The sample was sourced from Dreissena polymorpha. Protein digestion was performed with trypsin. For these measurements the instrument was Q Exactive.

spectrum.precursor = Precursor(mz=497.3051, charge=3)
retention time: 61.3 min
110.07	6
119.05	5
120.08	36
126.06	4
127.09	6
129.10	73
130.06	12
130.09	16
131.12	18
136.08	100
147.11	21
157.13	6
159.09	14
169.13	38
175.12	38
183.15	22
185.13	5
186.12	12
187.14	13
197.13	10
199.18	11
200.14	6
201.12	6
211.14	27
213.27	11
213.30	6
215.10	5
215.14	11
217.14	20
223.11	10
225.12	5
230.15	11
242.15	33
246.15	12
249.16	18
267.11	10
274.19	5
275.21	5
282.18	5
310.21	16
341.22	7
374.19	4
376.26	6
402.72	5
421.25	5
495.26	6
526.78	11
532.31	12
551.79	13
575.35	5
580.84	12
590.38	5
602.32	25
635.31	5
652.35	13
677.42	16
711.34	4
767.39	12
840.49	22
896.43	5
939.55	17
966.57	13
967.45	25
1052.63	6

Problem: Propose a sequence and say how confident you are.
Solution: LQVPLVYSTLTKK 99%

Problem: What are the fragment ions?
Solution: [(129.10, "y1-18"), (130.09, "y1-17"), (136.08, "immonium Y"), (147.11, "y1"), (225.12, "b2-17"), (242.15, "b2"), (275.21, "y2"), (310.21, "internal VPL"), (341.22, "b3"), (376.26, "y3"), (421.25, "b4-17"), (575.35, "y10^2+"), (590.38, "y5"), (677.42, "y6"), (840.49, "y7"), (939.55, "y8"), (1052.63, "y9")]